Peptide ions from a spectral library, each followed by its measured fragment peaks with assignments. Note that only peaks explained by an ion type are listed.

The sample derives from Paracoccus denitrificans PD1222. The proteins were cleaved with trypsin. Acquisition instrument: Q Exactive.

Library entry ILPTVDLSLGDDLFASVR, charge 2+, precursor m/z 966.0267
171.113	22	internal LG
175.119	44	y1
181.098	34	internal PT-H2O
187.108	6	internal SV
199.108	29	internal PT
199.181	23	a2
201.124	8	internal TV
227.175	10	b2
274.188	5	y2
280.167	33	internal PTV-H2O
298.178	9	internal PTV
361.221	8	y3
407.267	6	b4-H2O
413.204	70	internal PTVD
432.257	10	y4
526.288	25	internal PTVDL
579.324	11	y5
639.377	6	b6
692.411	28	y6
807.437	25	y7
852.941	11	y16^2
853.450	22	y16^2 isotope
922.469	7	y8
979.482	100	y9
1092.571	47	y10
1179.609	68	y11
1292.694	32	y12
1407.705	48	y13
1506.788	10	y14
1607.807	7	y15
1704.896	19	y16
Estimated confidence: 99%

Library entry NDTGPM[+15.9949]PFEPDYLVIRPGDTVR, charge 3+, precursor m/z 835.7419
175.120	10	y1
202.083	3	a2
217.101	2	internal PM[+15.9949]-CO
217.134	2	internal PF-CO
230.077	11	b2
238.118	4	internal TGP-H2O
245.096	27	internal PM[+15.9949]
245.126	3	internal PF
256.128	3	internal TGP
302.118	3	internal GPM[+15.9949]
313.113	3	b3-H2O
331.126	2	b3
370.135	2	b4-H2O
375.236	19	y3
403.165	7	internal TGPM[+15.9949]
644.338	3	y6
644.868	12	y11^2
750.912	30	y13^2
814.403	3	precursor-CH4SO^3
815.432	12	y14^2
888.969	6	y15^2
889.468	8	y15^2 isotope
937.495	100	y16^2
1027.534	6	y18-CH4SO^2
1059.532	7	y18^2
Estimated confidence: 99%

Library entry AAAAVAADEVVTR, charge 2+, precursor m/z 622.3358
102.056	100	immonium E
115.087	12	a2
143.082	36	b2
175.119	17	y1
214.119	67	b3
257.161	17	a4
258.109	6	internal AAD
285.156	53	b4
313.187	16	internal AAAV
356.230	10	a5
384.224	14	b5
474.301	6	y4
718.375	18	y6
789.410	36	y7
860.447	74	y8
959.517	30	y9
1030.555	10	y10
Estimated confidence: 99%

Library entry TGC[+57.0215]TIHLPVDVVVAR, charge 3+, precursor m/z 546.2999
131.082	22	a2
133.043	30	immonium C(cam)
158.093	6	y1-NH3
159.077	32	b2
169.134	25	internal PV-CO
171.149	8	internal VV-CO
175.119	33	y1
183.149	9	internal LP-CO
197.129	11	internal PV
199.144	8	internal VV
211.144	6	internal LP
215.139	6	internal TI
223.155	12	internal IH-CO
229.130	7	y2-NH3
246.156	13	y2
251.150	27	internal IH
312.156	14	internal PVD
314.171	6	internal VDV
319.108	12	b3
328.198	6	y3-NH3
335.652	14	b6^2
345.225	42	y3
352.199	19	internal TIH
364.235	7	internal IHL
444.293	60	y4
465.285	8	internal TIHL
512.230	12	internal C[+57.0215]TIH
515.229	6	b5-H2O
543.362	42	y5
652.288	8	b6-H2O
658.389	65	y6
670.300	19	b6
739.912	7	y13^2
755.389	5	a7
757.462	14	y7
765.370	6	b7-H2O
768.420	5	y14^2
783.378	21	b7
854.510	100	y8
967.591	17	y9
1094.531	10	b10
1104.655	9	y10
Estimated confidence: 99%

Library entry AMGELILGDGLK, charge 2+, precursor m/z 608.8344
84.081	3	immonium K-NH3
86.097	23	immonium L/I
102.055	2	immonium E
104.053	10	immonium M
129.102	9	y1-H2O
130.086	5	y1-NH3
147.113	12	y1
159.077	3	internal GE-CO
171.113	3	internal LG
175.090	100	a2
187.072	15	internal GE
189.069	5	internal MG
199.181	4	internal LI-CO
203.085	42	b2
227.176	4	internal LI
243.134	2	internal EL
260.106	16	b3
284.196	2	internal ILG
300.155	21	internal GEL
317.218	25	y3
318.112	10	internal MGE
343.162	4	internal LGDG
361.154	6	a4
371.139	3	b4-H2O
389.149	11	b4
413.241	6	internal GELI
431.196	5	internal MGEL
432.246	6	y4
474.240	4	a5
489.267	35	y5
502.232	6	b5
584.343	2	y6-H2O
602.351	47	y6
715.435	38	y7
828.520	29	y8
957.562	8	y9
1014.583	56	y10
Estimated confidence: 99%